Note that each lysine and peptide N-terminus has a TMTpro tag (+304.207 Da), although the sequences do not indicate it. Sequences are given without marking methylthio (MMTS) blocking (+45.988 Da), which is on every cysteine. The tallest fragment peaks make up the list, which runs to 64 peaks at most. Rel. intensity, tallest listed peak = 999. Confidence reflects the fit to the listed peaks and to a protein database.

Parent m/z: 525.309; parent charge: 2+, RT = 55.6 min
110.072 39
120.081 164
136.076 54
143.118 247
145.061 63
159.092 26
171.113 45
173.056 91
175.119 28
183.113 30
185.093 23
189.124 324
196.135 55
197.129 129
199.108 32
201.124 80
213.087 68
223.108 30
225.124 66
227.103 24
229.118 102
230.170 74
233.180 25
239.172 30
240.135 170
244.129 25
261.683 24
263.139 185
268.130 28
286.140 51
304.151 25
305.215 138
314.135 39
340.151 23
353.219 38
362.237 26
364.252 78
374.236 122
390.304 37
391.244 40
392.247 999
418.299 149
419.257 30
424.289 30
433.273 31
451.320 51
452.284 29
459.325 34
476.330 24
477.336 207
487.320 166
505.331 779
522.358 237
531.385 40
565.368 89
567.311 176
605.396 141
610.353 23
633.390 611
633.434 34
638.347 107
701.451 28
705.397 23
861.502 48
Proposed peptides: {"SIQLDGL": "high, 90%"}
Modifications: only the fixed ones; Chemical formula: C40[13C]7H81N9[15N]2O15; Share of listed intensity explained: 57%; Bond coverage: 5 of 6; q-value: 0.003; From protein: Elongation factor 1-delta (EEF1D, P29692); Residues: 220-226; Observed mass: 1048.603 Da; Termini: one end was not made by the enzyme
What each peak is:
  145.06 int. DG-CO
  171.11 y2-H2O
  173.06 int. DG
  189.12 y2
  201.12 int. LD-CO
  229.12 int. LD
  286.14 y3-H2O
  304.15 y3
  305.22 tag ion
  364.25 a1
  392.25 b1
  477.34 a2
  487.32 b2-H2O
  505.33 b2
  605.40 a3
  633.39 b3
  861.50 b5

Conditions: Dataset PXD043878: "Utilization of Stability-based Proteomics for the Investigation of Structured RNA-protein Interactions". organism=Homo sapiens. Sample details: strain: LNCaP; material: nuclear lysate. Digestion was done with trypsin. Fragmentation was carried out by HCD, with Orbitrap Exploris 480 as the instrument.